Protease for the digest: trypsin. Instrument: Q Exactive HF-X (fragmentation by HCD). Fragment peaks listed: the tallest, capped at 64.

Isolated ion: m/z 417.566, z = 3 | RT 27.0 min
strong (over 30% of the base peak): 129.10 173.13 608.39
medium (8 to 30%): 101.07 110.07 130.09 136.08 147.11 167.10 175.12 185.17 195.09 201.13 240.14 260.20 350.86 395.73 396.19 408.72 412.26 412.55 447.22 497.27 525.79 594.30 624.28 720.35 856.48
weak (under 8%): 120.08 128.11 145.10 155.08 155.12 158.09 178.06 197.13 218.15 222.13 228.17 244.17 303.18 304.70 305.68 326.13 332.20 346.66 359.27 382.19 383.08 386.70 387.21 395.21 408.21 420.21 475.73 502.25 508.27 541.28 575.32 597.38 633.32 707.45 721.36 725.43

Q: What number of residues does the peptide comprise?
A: 11 residues in total.

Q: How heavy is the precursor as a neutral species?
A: The calculation (m/z − 1.00728) × 3 returns 1249.676 Da.

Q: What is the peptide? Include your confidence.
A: {"TVGHMQTHVLK": "secure, 99%"}

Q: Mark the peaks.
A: 101.07 -> imm(Q), 110.07 -> imm(H), 129.10 -> y1-H2O, 130.09 -> y1-NH3, 147.11 -> y1, 173.13 -> a2, 201.13 -> b2, 240.14 -> b3-H2O, 260.20 -> y2, 326.13 -> internal GHM, 350.86 -> y9^3+, 359.27 -> y3, 497.27 -> y8^2+, 525.79 -> y9^2+, 575.32 -> y10^2+, 597.38 -> y5, 725.43 -> y6, 856.48 -> y7